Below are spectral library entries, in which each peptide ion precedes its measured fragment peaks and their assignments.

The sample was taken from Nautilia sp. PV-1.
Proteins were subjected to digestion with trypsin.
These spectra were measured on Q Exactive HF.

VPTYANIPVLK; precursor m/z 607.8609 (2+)
120.081 290
129.102 281 y1-H2O
130.086 122 y1-NH3
136.076 246 imm(Y)
147.113 323 y1
159.113 36
169.133 312 a2
171.113 311 PT-CO internal
175.119 73
181.097 138 PT-H2O internal
183.149 150
197.128 309 b2
199.108 236 PT internal
201.123 409
214.339 306
214.352 215
219.113 45
221.129 57
227.102 48
229.118 312
237.123 166
242.186 60 y2-H2O
244.166 38
249.123 47
256.092 38
260.197 330 y2
298.174 37 b3
310.213 134 IPV internal
324.155 147
341.181 194
344.161 62 PTY-H2O internal
349.150 54 YAN internal
355.196 51
362.171 73 PTY internal
369.176 57
373.207 478
433.207 66 PTYA internal
434.244 41
450.198 64 TYAN internal
456.317 999 y4
462.235 52 YANI internal
520.277 65
529.243 39
530.224 42
547.250 67 PTYAN internal
558.325 520 y10^2+
563.280 45
569.399 61 y5
636.357 441
660.336 236 PTYANI internal
683.448 219 y6
738.342 117
754.479 539 y7
759.403 69 b7
839.396 169
846.489 367
856.451 49 b8
917.545 604 y8
986.470 262
1018.591 569 y9
1115.507 58
Confidence in the match: secure

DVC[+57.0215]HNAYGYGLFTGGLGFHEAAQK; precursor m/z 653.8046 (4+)
103.055 21
110.072 65 imm(H)
119.049 27
120.081 592 imm(F)
129.102 186 y1-H2O
130.086 93 y1-NH3
136.076 999 imm(Y)
143.118 101 GL-CO internal
147.113 140 y1
153.066 20
157.134 67
171.113 40 GL internal
175.119 21
176.107 105
187.108 126 a2
187.144 22
193.097 127 YG-CO internal
216.098 71 TGG internal
221.092 102 YG internal
221.129 132 FT-CO internal
228.134 31 GGL internal
231.113 22 FT-H2O internal
233.165 27 LF-CO internal
249.123 86 FT internal
252.108 29 HN internal
257.161 23 y2-H2O
258.145 80 y2-NH3
261.159 26 LF internal
275.171 28 y2
278.113 82 GYG internal
301.187 37
303.327 77
329.181 40 y3-NH3
346.209 75 y3
366.147 81
394.143 23
408.162 67
416.676 26
417.246 93 y4
436.672 23
444.221 39 y8^2+
448.254 21
500.764 42 y9^2+
512.190 36 b4
515.258 22
529.273 120 y10^2+
546.287 78 y5
555.225 70
557.785 461 y11^2+
560.218 27 b10-H2O^2+
599.305 31 y12-H2O^2+
608.309 504 y12^2+
626.234 228 b5
669.277 37 a6
672.838 72 y13-H2O^2+
681.843 366 y13^2+
683.346 244 y6
697.271 368 b6
766.892 139 y15^2+
783.384 22
801.483 38
815.309 33
830.413 86 y7
841.403 30
860.338 133 b7
870.413 32 y8-NH3
875.454 41
875.954 66
876.946 23 y17^2+
887.436 304 y8
914.558 37
917.354 340 b8
919.464 26
941.446 38
968.455 31
974.380 62
1000.519 25 y9
1057.541 66 y10
1080.422 29 b9
1081.422 31 b9 13C
1088.507 25
1114.564 196 y11
1120.413 24 b10-NH3
1137.441 307 b10
1215.611 105 y12
1250.528 71 b11
Confidence in the match: secure

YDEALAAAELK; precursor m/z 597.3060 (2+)
102.055 22 imm(E)
110.071 31
119.049 39
120.081 120
129.102 119 y1-H2O
130.086 21 y1-NH3
136.070 37
136.075 999 imm(Y)
147.112 106 y1
162.091 36
173.091 23 EA-CO internal
175.118 30
201.086 120 EA internal
206.081 22
207.113 88
213.086 29
214.118 32 AAA internal
214.722 28
214.732 302
233.092 260
241.083 22
245.076 123 DE internal
251.102 423 a2
256.164 43 ALA internal
260.197 229 y2
272.123 76 AAE internal
279.097 546 b2
314.170 76 EAL internal
316.113 233 DEA internal
327.202 43 ALAA internal
343.161 154 AAAE internal
367.196 29
371.228 80 y3-H2O
385.207 39 EALA internal
389.238 102 y3
408.140 178 b3
408.928 22
414.196 26
415.159 25
428.249 36
433.170 24
438.234 84
456.244 114
460.276 156 y4
461.164 25 b4-H2O
479.176 67 b4
527.280 77
531.312 252 y5
547.234 27
584.343 24 y6-H2O
602.350 429 y6
656.322 27
715.431 362 y7
786.470 229 y8
915.512 229 y9
1030.536 161 y10
Confidence in the match: secure

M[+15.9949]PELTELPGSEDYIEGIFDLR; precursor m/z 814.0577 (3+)
120.081 467 imm(F)
136.075 883 imm(Y)
189.689 101
216.014 501
216.032 398
216.043 330
271.175 103 y2-NH3
288.202 806 y2
303.347 190
403.231 334 y3
445.984 116
486.182 569 PGSED internal
487.219 140 b4
550.297 145 y4
607.022 109
621.248 117
663.378 129 y5
699.302 115 b6-H2O
717.310 421 b6
720.401 865 y6
805.889 147 y14^2+
812.383 122 b7-H2O
830.394 698 b7
849.446 999 y7
962.525 333 y8
1728.854 121
1732.191 124
Confidence in the match: secure